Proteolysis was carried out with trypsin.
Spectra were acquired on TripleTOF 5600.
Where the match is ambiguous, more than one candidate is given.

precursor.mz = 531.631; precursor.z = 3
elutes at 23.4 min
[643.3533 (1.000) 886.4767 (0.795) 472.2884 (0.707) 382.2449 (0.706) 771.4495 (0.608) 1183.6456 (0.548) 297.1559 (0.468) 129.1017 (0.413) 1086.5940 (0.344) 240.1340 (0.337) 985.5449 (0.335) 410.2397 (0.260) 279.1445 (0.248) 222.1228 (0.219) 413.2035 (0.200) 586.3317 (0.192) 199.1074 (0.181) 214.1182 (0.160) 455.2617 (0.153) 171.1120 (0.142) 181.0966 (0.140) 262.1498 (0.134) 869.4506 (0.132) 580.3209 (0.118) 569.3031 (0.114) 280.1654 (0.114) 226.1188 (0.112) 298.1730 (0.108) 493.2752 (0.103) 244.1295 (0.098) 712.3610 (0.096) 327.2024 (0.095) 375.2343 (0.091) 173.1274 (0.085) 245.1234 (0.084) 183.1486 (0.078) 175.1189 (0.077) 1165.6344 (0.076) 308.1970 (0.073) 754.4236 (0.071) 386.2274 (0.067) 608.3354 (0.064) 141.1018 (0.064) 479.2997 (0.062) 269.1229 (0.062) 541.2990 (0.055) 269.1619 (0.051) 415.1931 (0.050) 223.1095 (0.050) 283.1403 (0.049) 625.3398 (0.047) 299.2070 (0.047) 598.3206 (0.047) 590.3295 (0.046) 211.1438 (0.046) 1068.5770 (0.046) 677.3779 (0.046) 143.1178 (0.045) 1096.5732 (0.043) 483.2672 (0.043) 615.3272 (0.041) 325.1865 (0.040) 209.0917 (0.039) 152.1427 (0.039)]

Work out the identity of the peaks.
GL-28 internal 143.1178
GL internal 171.1120
y(1) 175.1189
PT-18 internal 181.0966
LP-28 internal 183.1486
PT internal 199.1074
LP internal 211.1438
b(2)-18 222.1228
b(2)-17 223.1095
b(2) 240.1340
DK internal 244.1295
y(2)-17 245.1234
y(2) 262.1498
GNP internal 269.1229
a(3) 269.1619
b(3)-18 279.1445
b(3) 297.1559
KGL internal 299.2070
NPI internal 325.1865
y(3) 375.2343
a(4) 382.2449
y(7)^2 386.2274
b(4) 410.2397
PTVD internal 413.2035
DKGN internal 415.1931
y(4)-17 455.2617
y(4) 472.2884
y(9)^2 493.2752
PTVDK internal 541.2990
y(5)-17 569.3031
y(5) 586.3317
b(6)-18 590.3295
PTVDKG internal 598.3206
b(6) 608.3354
y(6)-18 625.3398
y(6) 643.3533
y(13)^2 677.3779
y(7)-17 754.4236
y(7) 771.4495
y(8)-17 869.4506
y(8) 886.4767
y(9) 985.5449
y(10)-18 1068.5770
y(10) 1086.5940
y(11)-18 1165.6344
y(11) 1183.6456

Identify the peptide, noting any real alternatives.
(-17.03)-QKGLPTVDKGNPISR (very high, 99%)

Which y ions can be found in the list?
y1, y2, y3, y4, y5, y6, y7, y8, y9, y10, y11 and y13.

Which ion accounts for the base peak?
The peak at m/z 643.3533 comes from y(6), that is, the last 6 residues (GNPISR), charge 1+.

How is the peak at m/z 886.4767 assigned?
The ion y(8) accounts for m/z 886.4767: the last 8 residues (DKGNPISR), charge 1+.